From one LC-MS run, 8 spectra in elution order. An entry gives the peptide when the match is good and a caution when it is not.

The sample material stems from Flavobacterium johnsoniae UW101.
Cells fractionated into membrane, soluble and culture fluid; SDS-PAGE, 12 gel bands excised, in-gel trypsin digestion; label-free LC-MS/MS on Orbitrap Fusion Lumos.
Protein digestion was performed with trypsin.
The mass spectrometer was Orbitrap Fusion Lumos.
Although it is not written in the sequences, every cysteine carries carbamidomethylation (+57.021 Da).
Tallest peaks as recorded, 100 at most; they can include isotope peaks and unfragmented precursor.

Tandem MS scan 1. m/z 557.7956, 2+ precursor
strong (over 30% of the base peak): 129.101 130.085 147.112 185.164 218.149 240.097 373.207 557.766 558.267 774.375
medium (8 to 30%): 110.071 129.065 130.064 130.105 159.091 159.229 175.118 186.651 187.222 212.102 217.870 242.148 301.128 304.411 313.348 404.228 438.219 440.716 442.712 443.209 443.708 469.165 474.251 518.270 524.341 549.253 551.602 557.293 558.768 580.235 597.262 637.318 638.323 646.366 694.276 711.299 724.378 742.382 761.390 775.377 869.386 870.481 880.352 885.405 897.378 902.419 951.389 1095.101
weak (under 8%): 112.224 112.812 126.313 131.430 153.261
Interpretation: VLQHYTPEK [very high]
Molecular formula: C51H79N13O15
Mass error: -4.7 ppm
Share of listed intensity explained: 43%
Bond coverage: 6 of 8
Organism: Flavobacterium johnsoniae
Residues the ladder does not order: V1-L2, P7-E8
Peak identities: 110.071 (imm. H), 129.101 (y1-H2O), 130.085 (y1-NH3), 130.105 (y1-H2O M+1), 147.112 (y1), 185.164 (a2), 373.207 (y3), 442.712 (y7-H2O++), 443.209 (y7-NH3++), 443.708 (y7-NH3++ M+1), 474.251 (y4), 637.318 (y5), 638.323 (y5 M+1), 724.378 (b6-H2O), 742.382 (b6), 774.375 (y6), 775.377 (y6 M+1), 885.405 (y7-NH3), 902.419 (y7)

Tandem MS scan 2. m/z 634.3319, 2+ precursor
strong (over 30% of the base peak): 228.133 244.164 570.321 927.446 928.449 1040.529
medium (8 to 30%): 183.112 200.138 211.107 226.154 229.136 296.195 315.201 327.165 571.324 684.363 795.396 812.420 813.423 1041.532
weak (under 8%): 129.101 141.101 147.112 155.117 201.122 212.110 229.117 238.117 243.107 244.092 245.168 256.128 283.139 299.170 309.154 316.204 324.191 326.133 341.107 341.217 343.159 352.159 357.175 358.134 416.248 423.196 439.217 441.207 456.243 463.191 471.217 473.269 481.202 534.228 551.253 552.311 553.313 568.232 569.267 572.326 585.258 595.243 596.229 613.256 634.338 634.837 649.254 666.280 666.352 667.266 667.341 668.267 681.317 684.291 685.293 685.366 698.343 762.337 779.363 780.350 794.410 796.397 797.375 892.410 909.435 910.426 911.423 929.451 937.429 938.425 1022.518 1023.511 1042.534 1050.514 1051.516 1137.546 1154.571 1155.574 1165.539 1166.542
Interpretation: LNIKHEEQEK [low]
Peak identities: 129.101 (y1-H2O), 147.112 (y1), 200.138 (a2), 211.107 (b2-NH3), 212.110 (b2-NH3 M+1), 228.133 (b2), 229.136 (b2 M+1), 324.191 (b3-NH3), 341.217 (b3), 909.435 (y7-H2O), 910.426 (y7-NH3), 911.423 (y7-NH3 M+1), 927.446 (y7), 928.449 (y7 M+1), 929.451 (y7 M+2), 1022.518 (y8-H2O), 1040.529 (y8), 1041.532 (y8 M+1), 1042.534 (y8 M+2), 1137.546 (y9-NH3), 1154.571 (y9), 1155.574 (y9 M+1)

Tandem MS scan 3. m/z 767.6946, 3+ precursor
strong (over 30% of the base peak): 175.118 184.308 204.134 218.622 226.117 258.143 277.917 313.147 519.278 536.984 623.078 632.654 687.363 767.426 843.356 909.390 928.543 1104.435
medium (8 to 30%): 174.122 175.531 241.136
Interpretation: none found

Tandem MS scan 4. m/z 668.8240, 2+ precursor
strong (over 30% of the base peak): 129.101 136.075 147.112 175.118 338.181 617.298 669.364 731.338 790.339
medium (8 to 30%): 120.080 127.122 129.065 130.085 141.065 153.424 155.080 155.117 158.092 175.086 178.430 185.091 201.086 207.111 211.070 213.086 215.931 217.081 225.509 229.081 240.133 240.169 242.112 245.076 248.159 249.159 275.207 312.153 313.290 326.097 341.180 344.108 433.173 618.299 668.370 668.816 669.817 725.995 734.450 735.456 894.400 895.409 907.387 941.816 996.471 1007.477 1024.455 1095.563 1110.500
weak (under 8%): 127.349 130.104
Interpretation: ETVLYNPGSNSR [high]
Molecular formula: C56H89N17O21
Mass error: -6.3 ppm
Share of listed intensity explained: 25%
Bond coverage: 5 of 11
Organism: Flavobacterium johnsoniae
Residues the ladder does not order: E1-V3, P7-S11
Peak identities: 136.075 (imm. Y), 158.092 (y1-NH3), 175.118 (y1), 213.086 (b2-H2O), 242.112 (internal PGS), 312.153 (b3-H2O), 617.298 (y6), 618.299 (y6 M+1), 731.338 (y7), 894.400 (y8), 895.409 (y8 M+1), 1007.477 (y9)

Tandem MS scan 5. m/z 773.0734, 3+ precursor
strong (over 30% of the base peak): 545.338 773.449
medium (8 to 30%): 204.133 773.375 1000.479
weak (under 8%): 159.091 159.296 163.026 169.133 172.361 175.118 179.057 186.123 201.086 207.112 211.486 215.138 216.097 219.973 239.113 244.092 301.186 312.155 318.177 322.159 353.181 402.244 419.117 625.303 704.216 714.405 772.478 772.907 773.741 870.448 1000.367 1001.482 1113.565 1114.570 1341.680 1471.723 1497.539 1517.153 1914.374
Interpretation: no reliable match

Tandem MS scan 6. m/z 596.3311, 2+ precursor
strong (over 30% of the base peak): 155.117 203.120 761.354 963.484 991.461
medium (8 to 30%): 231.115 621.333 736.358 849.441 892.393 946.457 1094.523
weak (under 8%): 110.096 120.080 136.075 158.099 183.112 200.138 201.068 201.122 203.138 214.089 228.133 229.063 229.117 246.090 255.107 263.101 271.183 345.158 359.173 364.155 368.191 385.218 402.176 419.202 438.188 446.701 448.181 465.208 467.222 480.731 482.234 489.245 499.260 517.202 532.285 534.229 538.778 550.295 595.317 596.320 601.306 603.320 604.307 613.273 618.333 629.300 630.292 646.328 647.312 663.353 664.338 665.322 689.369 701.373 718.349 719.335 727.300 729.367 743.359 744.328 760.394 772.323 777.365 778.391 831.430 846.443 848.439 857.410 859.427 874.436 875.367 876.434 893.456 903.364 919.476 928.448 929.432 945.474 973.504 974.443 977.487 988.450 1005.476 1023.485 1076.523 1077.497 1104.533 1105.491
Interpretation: no peptide assigned
Some peaks fit a peptide that may have been co-isolated: VMNLDRFDLA/2 at m/z 597.30, with 203.138 (y2), 231.115 (b2), 345.158 (b3), 621.333 (y5), 729.367 (b6), 736.358 (y6), 849.441 (y7), 876.434 (b7), 963.484 (y8), 991.461 (b8), 1094.523 (y9)

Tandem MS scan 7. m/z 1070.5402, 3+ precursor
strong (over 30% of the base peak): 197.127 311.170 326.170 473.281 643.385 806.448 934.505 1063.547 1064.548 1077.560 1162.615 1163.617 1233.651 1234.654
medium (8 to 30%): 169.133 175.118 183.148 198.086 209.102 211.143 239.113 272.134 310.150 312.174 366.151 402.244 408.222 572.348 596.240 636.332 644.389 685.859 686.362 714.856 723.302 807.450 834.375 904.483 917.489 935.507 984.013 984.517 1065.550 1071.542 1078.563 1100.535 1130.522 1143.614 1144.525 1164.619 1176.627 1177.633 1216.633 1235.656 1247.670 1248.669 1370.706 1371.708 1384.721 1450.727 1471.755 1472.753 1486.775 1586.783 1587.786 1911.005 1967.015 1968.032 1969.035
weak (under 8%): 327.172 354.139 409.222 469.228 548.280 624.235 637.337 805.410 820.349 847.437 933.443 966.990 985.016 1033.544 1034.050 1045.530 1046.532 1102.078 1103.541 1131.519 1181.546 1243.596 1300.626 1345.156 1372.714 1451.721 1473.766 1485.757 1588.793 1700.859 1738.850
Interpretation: unidentified

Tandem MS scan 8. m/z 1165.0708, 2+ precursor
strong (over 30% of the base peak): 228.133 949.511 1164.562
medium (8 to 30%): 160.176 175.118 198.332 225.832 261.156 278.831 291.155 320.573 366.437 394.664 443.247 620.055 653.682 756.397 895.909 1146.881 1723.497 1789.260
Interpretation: unassigned